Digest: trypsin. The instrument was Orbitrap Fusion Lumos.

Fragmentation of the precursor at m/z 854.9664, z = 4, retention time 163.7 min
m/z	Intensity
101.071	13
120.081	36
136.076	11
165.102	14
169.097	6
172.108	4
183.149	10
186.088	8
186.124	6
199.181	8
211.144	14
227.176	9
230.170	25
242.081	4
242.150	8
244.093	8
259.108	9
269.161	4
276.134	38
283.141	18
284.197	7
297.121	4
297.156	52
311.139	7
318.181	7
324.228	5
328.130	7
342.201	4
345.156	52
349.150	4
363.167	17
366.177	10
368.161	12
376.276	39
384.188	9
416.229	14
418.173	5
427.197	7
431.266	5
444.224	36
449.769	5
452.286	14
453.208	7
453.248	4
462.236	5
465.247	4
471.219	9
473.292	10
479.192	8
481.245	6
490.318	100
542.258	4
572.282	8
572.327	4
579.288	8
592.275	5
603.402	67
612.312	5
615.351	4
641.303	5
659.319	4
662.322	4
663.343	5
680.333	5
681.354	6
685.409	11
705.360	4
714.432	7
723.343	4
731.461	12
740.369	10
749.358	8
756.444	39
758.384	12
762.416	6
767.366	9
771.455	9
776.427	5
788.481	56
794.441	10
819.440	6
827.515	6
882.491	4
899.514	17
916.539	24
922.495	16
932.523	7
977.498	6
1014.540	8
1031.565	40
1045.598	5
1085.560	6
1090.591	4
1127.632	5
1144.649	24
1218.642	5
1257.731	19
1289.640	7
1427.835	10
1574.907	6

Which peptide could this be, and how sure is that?
FQSVPAQPGQTSPLLQYFGILLDQGQLNK[TMT6plex]
Confidence: 0.99
Alternatives: none in contention

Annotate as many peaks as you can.
101.07 = Imm-Q, 120.08 = Imm-F, 136.08 = Imm-Y, 169.10 = int PA, 183.15 = int PL-CO, 186.09 = int GQ, 199.18 = int LL-CO, 211.14 = int PL, 227.18 = int LL, 230.17 = whole tag, 242.15 = int LQ, 244.09 = int DQ, 259.11 = b2-NH3, 276.13 = b2, 283.14 = int QPG, 284.20 = int GIL, 297.16 = int PAQ, 311.14 = int YF, 318.18 = int FGI, 324.23 = int PLL, 342.20 = int LLD, 345.16 = b3-H2O, 363.17 = b3, 368.16 = int YFG, 376.28 = y1, 384.19 = int PGQT, 431.27 = int FGIL, 444.22 = b4-H2O, 452.29 = int PLLQ, 462.24 = b4, 471.22 = int PGQTS, 473.29 = y2-NH3, 481.25 = int YFGI, 490.32 = y2, 542.26 = b5-NH3, 579.29 = int PAQPGQ, 603.40 = y3, 612.31 = b6-H2O, 615.35 = int PLLQY, 714.43 = y11++, 731.46 = y4, 740.37 = b7-H2O, 758.38 = b7, 762.42 = int PLLQYF, 771.46 = y5-NH3, 788.48 = y5, 899.51 = y6-NH3, 916.54 = y6, 1014.54 = y7-NH3, 1031.57 = y7, 1127.63 = y8-NH3, 1144.65 = y8, 1257.73 = y9, 1427.84 = y11, 1574.91 = y12